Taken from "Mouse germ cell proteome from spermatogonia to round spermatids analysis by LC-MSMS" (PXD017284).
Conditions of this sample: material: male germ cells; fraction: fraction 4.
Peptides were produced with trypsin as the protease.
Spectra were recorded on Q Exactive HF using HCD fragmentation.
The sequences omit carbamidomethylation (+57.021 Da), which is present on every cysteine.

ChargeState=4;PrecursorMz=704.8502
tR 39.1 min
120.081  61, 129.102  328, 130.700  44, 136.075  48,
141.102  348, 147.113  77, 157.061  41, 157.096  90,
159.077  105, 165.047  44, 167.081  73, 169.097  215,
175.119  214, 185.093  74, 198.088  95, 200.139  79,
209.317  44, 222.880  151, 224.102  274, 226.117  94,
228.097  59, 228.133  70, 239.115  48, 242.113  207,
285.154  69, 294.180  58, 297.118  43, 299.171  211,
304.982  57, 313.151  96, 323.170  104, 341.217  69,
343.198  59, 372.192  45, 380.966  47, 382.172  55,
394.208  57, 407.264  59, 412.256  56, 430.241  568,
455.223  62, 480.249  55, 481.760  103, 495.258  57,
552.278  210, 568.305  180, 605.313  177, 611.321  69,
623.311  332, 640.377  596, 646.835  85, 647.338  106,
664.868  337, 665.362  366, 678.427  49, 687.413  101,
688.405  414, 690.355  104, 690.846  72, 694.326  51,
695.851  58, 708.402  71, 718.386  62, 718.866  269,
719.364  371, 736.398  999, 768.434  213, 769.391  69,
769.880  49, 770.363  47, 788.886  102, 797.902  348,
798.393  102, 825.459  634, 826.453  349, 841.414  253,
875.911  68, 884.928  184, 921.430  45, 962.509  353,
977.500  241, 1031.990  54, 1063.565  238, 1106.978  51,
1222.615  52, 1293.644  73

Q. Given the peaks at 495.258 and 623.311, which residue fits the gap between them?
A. Gap: 128.053 | Match: glutamine (Q) | Residue mass: 128.059

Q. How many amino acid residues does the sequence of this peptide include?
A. 31 residues long.

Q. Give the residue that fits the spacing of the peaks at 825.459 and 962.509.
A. Spacing 137.050 -> histidine (H), residue mass 137.059.

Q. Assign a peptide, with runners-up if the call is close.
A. APPQTQLPSGASSGTGSASATHGGAPLPGTR
Probability: 0.99

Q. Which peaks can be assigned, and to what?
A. 141.10: a2, 157.10: PS-CO internal, 159.08: AS internal, 167.08: PS-H2O internal, 169.10: b2, 175.12: y1, 185.09: PS internal, 224.10: PSG-H2O internal, 226.12: PQ internal, 239.12: TH internal, 242.11: PSG internal, 313.15: PSGA internal, 323.17: PPQ internal, 343.20: TQL internal, 394.21: b4, 430.24: y4, 455.22: PQTQ internal, 481.76: y10^2, 495.26: b5, 552.28: PPQTQ internal, 568.31: PQTQL internal, 605.31: b6-H2O, 611.32: y13^2, 623.31: b6, 640.38: y6, 646.84: y14^2, 647.34: y14^2 isotope, 665.36: PPQTQL internal, 690.36: y15^2, 708.40: a7, 718.39: b7-H2O, 718.87: y16^2, 719.36: b7-NH3, 736.40: b7, 768.43: y8, 769.39: y17^2, 788.89: y18-H2O^2, 797.90: y18^2, 825.46: y9, 841.41: y19^2, 884.93: y20^2, 962.51: y10, 977.50: b10, 1031.99: y24-H2O^2, 1063.57: y11, 1222.62: b13